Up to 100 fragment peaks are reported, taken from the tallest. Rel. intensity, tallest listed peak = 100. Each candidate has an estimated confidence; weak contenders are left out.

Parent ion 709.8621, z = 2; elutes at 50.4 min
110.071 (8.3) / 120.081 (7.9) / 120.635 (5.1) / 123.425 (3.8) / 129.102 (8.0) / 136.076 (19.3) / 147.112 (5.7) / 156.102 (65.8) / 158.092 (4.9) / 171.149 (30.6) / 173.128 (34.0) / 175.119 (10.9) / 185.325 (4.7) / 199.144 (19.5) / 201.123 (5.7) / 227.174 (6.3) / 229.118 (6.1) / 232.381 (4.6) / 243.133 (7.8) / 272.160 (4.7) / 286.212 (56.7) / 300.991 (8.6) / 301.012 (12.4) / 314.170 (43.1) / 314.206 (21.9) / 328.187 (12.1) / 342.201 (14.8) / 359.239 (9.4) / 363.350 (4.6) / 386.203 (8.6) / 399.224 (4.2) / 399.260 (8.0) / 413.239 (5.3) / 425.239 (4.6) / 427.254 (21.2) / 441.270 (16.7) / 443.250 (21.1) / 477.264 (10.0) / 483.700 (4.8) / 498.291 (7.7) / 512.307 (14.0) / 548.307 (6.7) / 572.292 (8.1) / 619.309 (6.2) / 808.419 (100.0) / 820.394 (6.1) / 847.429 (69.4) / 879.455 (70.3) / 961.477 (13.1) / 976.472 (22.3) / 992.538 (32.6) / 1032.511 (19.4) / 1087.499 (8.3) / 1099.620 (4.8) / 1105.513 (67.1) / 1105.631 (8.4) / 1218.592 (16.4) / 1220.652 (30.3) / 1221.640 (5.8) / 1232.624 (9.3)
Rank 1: K[Lactyl]LEEPFEDAIR - fairly high
Modified residues: lactylation on K1 | Chemical formula: C63H99N15O22 | Calculated mass: 1417.7089 Da | Mass error: +0.5 ppm | Share of listed intensity explained: 34% | Cleavages seen: 6 of 10 | From protein: Muscle-specific protein 20 (LOC113213987, A0A6J1T7Z0) | Residues the ladder does not order: P5-D8, A9-I10
Matched peaks: 847.43 = y7, 1105.51 = y9, 286.21 = a2, 173.13 = a1, 976.47 = y8, 314.21 = b2, 443.25 = b3, 1218.59 = y10, 175.12 = y1, 359.24 = y3, 1087.50 = y9-H2O, 572.29 = b4, 120.08 = immonium F, 158.09 = y1-NH3, 425.24 = b3-H2O

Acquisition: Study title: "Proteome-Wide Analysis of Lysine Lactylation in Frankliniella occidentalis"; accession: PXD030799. The sample was sourced from Frankliniella sp. BIOUG14947-G11. Sample conditions: material: whole insect; extract: anti-lactyllysine immunoaffinity enrichment. The proteins had been digested by trypsin. MS/MS on Q Exactive HF, fragmentation by HCD.